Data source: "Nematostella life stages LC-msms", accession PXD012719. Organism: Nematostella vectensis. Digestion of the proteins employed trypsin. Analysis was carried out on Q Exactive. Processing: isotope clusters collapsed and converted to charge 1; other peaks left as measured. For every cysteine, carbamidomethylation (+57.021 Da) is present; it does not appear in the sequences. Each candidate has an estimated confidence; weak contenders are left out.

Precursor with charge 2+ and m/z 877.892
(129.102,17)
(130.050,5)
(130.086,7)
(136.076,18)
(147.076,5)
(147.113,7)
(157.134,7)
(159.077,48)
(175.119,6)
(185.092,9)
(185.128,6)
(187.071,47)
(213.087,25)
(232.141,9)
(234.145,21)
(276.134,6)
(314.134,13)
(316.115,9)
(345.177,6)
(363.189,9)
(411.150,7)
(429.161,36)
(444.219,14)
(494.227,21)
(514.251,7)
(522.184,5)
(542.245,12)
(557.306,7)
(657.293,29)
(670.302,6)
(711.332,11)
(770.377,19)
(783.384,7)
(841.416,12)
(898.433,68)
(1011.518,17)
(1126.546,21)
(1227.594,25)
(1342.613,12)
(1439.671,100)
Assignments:
  1439.671 y13
  898.433 y8
  159.077 a2
  187.071 b2
  429.161 internal PDTD
  657.293 y5
  213.087 internal PD
  1227.594 y11
  494.227 y4
  1126.546 y10
  234.145 y2
  770.377 y6
  136.076 Y immonium
  1011.518 y9
  129.102 y1-H2O
  314.134 internal PDT
  542.245 internal PDTDL
  1342.613 y12
  841.416 y7
  711.332 y13-H2O 2+
  363.189 y3
  185.092 internal PD-CO
  316.115 b3
  130.086 y1-NH3
  147.113 y1
  157.134 internal AL-CO
  345.177 y3-H2O
  185.128 internal AL
Best match: DAEPDTDLGALYMESK
Estimated confidence: confident, 99%
Other possibilities: none in contention
Modifications: none
Calculated monoisotopic mass: 1753.7716 Da
Matched intensity: 88%
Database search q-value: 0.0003
From protein: Uncharacterized protein (NEMVEDRAFT_v1g240898, A7RV51)
Species: Nematostella vectensis
Observed mass: 1753.769 Da